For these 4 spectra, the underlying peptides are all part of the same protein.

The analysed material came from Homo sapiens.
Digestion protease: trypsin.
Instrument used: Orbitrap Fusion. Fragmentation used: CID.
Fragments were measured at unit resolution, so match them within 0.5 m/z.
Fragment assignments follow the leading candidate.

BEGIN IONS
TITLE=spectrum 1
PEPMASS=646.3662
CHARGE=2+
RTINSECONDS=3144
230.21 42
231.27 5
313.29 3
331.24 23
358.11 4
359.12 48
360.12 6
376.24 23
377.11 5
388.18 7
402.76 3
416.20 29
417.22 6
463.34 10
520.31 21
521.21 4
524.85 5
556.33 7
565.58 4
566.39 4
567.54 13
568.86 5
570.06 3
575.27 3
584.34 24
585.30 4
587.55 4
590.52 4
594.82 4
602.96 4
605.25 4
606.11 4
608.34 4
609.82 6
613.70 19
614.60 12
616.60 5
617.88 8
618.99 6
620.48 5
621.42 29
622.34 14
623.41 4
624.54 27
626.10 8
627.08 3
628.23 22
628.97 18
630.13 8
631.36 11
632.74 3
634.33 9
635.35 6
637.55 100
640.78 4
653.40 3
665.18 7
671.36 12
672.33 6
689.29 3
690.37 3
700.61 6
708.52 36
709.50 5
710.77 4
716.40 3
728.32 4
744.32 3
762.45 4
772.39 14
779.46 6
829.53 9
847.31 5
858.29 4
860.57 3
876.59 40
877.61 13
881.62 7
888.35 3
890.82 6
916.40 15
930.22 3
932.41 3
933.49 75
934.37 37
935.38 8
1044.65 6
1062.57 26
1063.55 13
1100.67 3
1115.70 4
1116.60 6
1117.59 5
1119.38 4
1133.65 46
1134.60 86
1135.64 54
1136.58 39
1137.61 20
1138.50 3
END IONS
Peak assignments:
376.24,y1 +K[TMT6plex]
463.34,y2 +S
520.31,y3 +G
621.42,y4 +T
708.52,y5 +S
779.46,y6 +A
876.59,y7 +P
933.49,y8 +G
359.12,b1 +[TMT6plex]-E
416.20,b2 +G
584.34,b4 +PA
671.36,b5 +S
772.39,b6 +T
829.53,b7 +G
916.40,b8 +S
690.37,y5-18
653.40,b5-18
331.24,a1
388.18,a2
556.33,a4
637.55,prec-18(2+)
360.12,b1 13C
377.11,y1 13C
417.22,b2 13C
521.21,y3 13C
585.30,b4 13C
622.34,y4 13C
672.33,b5 13C
709.50,y5 13C
877.61,y7 13C
934.37,y8 13C
Sequence: [TMT6plex]-EGPASTGSK[TMT6plex] - 99%

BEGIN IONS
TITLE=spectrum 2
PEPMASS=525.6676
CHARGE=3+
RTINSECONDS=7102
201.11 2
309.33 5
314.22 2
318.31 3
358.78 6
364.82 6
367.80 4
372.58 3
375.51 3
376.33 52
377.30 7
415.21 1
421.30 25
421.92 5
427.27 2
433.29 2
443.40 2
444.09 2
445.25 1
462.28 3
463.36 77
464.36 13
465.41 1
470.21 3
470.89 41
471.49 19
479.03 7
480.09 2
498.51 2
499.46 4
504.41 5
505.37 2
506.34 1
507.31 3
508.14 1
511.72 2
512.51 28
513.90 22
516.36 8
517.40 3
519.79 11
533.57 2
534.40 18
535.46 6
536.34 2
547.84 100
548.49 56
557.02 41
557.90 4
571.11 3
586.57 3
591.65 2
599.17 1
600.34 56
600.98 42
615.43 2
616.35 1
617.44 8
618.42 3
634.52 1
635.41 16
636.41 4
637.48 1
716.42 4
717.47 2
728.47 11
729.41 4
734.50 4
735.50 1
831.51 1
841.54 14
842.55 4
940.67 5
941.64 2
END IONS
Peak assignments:
376.33,y1 +K[TMT6plex]
463.36,y2 +S
534.40,y3 +A
635.41,y4 +T
318.31,y4(2+)
734.50,y5 +V
367.80,y5(2+)
728.47,b5
364.82,b5(2+)
841.54,b6 +I
421.30,b6(2+)
940.67,b7 +V
470.89,b7(2+)
557.02,b9(2+) +TA
600.34,b10(2+) +S
516.36,y3-18
512.51,b8-18(2+)
547.84,b9-18(2+)
519.79,prec-18(3+)
377.30,y1 13C
464.36,y2 13C
535.46,y3 13C
636.41,y4 13C
729.41,b5 13C
735.50,y5 13C
842.55,b6 13C
941.64,b7 13C
Sequence: [TMT6plex]-LGSQLIVTASK[TMT6plex] - 99%

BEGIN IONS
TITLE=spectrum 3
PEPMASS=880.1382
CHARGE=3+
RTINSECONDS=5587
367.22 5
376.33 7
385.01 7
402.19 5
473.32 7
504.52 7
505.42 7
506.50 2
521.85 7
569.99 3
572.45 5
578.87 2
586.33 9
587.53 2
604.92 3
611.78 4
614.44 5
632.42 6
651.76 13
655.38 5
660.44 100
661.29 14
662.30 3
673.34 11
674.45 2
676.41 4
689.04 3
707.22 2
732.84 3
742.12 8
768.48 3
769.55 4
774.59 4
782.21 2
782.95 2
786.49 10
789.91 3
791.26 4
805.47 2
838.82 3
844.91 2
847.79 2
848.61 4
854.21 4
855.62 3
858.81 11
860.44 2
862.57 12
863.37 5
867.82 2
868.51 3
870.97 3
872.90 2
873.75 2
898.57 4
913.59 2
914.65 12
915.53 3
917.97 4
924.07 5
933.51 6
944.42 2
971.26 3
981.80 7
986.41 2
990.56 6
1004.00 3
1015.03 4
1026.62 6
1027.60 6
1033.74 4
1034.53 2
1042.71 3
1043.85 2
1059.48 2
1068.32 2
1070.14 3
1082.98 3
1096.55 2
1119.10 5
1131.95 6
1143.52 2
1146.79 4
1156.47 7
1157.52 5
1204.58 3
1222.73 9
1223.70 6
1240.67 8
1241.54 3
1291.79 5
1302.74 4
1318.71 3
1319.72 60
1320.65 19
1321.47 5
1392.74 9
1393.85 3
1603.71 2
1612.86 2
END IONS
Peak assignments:
376.33,y1 +K[TMT6plex]
632.42,y3 +QQ
769.55,y4 +H
898.57,y5 +E
1026.62,y6 +Q
1222.73,y8 +PV
742.12,y10(2+) +YP
1119.10,y17(2+)
402.19,b2 +[TMT6plex]-GD
473.32,b3 +A
586.33,b4 +L
673.34,b5 +S
786.49,b6 +L
914.65,b7 +Q
1042.71,b8 +Q
578.87,b9(2+) +N
1612.86,b13
870.97,b14(2+) +Q
1004.00,b16(2+) +EH
614.44,y3-18
655.38,b5-18
768.48,b6-18
660.44,y9(2+) or b10(2+)
1319.72,y9 or b10
587.53,b4 13C
674.45,b5 13C
915.53,b7 13C
1043.85,b8 13C
1223.70,y8 13C
Sequence: [TMT6plex]-GDALSLQQNYPPVQEHQQK[TMT6plex] - 99%

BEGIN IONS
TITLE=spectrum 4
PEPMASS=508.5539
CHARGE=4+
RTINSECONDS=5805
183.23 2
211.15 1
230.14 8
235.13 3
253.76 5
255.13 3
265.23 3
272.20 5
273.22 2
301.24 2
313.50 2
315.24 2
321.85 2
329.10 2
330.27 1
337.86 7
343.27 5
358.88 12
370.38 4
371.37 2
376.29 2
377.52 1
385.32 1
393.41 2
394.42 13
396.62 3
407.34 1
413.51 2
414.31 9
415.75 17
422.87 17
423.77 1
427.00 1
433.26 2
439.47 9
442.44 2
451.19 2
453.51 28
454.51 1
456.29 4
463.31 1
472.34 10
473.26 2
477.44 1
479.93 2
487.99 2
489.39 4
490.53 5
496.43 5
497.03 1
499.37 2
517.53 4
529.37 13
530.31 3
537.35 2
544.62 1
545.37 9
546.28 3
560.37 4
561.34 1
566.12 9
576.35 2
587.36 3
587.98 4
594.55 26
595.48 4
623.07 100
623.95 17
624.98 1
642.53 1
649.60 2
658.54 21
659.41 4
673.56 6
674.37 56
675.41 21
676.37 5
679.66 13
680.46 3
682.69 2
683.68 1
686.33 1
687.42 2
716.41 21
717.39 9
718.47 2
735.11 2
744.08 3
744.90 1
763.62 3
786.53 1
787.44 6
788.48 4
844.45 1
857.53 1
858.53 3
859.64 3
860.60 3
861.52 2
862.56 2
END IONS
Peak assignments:
272.20,y2 +PR
716.41,y6
566.12,y8(2+) +GK[TMT6plex]
594.55,y9(2+) +G
623.07,y10(2+) +G
415.75,y10(3+)
679.66,y11(2+) +L
453.51,y11(3+)
744.08,y12(2+) +E
301.24,b1 +[TMT6plex]-A
414.31,b2 +L
545.37,b3 +M
674.37,b4 +E
787.44,b5 +L
394.42,b5(2+)
422.87,b6(2+) +G
658.54,b9(2+) +GGK[TMT6plex]
255.13,y2-17
358.88,y6(2+) or y7(3+)
546.28,b3 13C
675.41,b4 13C
717.39,y6 13C
788.48,b5 13C
Sequence: [TMT6plex]-ALMELGGGK[TMT6plex]PLPHPR - 99%

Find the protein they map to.
Protein FAM171A1 (FAM171A1, Q5VUB5).

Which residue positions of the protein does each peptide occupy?
LGSQLIVTASK (82-92), EGPASTGSK (504-512), ALMELGGGKPLPHPR (692-706), GDALSLQQNYPPVQEHQQK (757-775).

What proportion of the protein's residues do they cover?
6% (54 of 890 residues).